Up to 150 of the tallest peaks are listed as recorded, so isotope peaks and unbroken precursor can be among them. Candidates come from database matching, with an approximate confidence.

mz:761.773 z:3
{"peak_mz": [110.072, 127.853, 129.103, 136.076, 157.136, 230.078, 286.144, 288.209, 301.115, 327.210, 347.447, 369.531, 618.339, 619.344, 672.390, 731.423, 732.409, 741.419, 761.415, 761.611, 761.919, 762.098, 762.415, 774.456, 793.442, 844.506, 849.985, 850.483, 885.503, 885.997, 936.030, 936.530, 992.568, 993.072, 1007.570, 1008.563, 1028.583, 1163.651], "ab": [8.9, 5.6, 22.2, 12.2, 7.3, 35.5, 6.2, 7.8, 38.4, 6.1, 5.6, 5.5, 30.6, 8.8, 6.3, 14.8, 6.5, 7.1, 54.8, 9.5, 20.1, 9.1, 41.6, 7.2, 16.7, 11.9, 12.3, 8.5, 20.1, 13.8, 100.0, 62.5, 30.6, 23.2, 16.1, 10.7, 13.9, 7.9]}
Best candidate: VNNLEIPLVGNIYILPFGAAR (confidence 90%)
Formula: C107H171N27O28; Calculated mass: 2282.2787 Da; Share of listed intensity explained: 14%; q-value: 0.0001; Protein: Methylenetetrahydrofolate reductase (DEACI_0514, A0A8S0X389); Organism: Acididesulfobacillus acetoxydans; Precursor neutral mass: 2282.297 Da
Labelled peaks: 618.339 is y6, 1007.570 is y9, 731.423 is y7, 136.076 is Y immonium, 844.506 is y8, 619.344 is y6 isotope, 1163.651 is b11

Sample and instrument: Sample from Acididesulfobacillus acetoxydans. Conditions of this sample: strain: DSM 29876; material: cells; medium: anoxic basal medium with glycerol and yeast extract; time: mid-exponential phase; treatment: nitrate as electron acceptor (20 mM nitrate). The proteins underwent trypsin digestion. The fragmentation method was HCD, and the measurements were made on Orbitrap Exploris 480.